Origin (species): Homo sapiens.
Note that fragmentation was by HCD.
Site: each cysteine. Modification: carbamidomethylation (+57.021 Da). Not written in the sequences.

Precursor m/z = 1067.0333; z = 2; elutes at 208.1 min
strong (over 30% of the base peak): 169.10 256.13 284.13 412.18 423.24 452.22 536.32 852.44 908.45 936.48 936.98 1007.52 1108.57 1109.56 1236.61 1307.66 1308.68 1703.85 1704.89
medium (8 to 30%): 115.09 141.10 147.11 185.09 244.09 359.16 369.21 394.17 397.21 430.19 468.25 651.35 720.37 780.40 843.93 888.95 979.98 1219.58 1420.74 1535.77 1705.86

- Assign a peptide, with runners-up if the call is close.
  SSSPAPADIAQTVQEDLRTF, 99%

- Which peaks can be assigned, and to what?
  852.44,y15++
1307.66,y11
536.32,y4
284.13,int PAD
908.45,y7
936.98,y17++ 13C
1108.57,y9
1703.85,y15
1236.61,y10
1007.52,y8
169.10,int PA
423.24,y3
936.48,y17++
452.22,int PAPAD
412.18,b5-H2O
256.13,int SPA
397.21,int PADI
843.93,y15-NH3++
141.10,int PA-CO
244.09,b3-H2O
1420.74,y12
780.40,y6
651.35,y5
185.09,int SP
468.25,int PADIA
430.19,b5
979.98,y18++
359.16,b4
1535.77,y13
1219.58,y10-NH3